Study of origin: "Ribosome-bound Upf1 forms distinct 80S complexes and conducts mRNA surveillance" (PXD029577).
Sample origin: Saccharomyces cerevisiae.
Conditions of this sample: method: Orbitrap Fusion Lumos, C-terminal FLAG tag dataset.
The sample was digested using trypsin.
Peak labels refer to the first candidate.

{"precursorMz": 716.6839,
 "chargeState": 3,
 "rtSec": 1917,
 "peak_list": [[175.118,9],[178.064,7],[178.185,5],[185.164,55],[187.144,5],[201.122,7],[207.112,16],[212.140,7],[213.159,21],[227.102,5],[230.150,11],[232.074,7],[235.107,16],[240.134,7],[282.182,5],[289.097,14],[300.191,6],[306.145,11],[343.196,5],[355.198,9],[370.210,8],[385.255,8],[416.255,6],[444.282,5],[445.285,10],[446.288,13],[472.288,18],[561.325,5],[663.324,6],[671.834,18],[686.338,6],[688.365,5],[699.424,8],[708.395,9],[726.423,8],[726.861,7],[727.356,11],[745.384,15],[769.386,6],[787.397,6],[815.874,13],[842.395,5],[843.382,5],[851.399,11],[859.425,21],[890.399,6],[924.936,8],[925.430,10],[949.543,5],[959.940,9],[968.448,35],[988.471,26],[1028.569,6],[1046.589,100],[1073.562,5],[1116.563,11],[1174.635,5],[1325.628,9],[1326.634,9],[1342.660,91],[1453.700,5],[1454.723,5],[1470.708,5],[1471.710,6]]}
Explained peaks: y1+ +R at 175.118 | y3+ +PL at 385.255 | y4+ +S at 472.288 | y6+ +SE at 688.365 | y7+ +G at 745.384 | y8+ +N at 859.425 | y9+ +E at 988.471 | y10+ +K at 1116.563 | y12+ +PE at 1342.660 | y12++ at 671.834 | y13+ +Q at 1470.708 | y14++ +C[+57.0215] at 815.874 | y15++ +A at 851.399 | y16++ +F at 924.936 | y17++ +S at 968.448 | b2+ +VL at 213.159 | b3+ +S at 300.191 | y8-NH3+ at 842.395 | y12-NH3+ at 1325.628 | y12-NH3++ at 663.324 | y13-NH3+ at 1453.700 | y13-H2O++ at 726.861 | y13-NH3++ at 727.356 | y17-NH3++ at 959.940 | b3-H2O+ at 282.182 | a2+ at 185.164 | internal LS at 201.122 | internal SF-CO at 207.112 | internal PE at 227.102 | internal AC[+57.0215] at 232.074 | internal SF at 235.107 | internal C[+57.0215]Q at 289.097 | internal SFA at 306.145 | internal PEK at 355.198 | y16++ isotope at 925.430 | y12-NH3+ isotope at 1326.634 | y13+ isotope at 1471.710
Leading candidate: VLSFAC[+57.0215]QPEKENGSESPLR (0.99)
PTMs: carbamidomethylation on C6; Formula: C91H146N26O32S; Monoisotopic mass: 2147.0317 Da; Precursor error: -0.9 ppm; Matched intensity: 67%; Cleavages seen: 14 of 18; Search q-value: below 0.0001; Protein match: Nucleolar complex protein 2 (NOC2, P39744); Position in protein: 451-469; Species: Saccharomyces cerevisiae; Observed mass: 2147.030 Da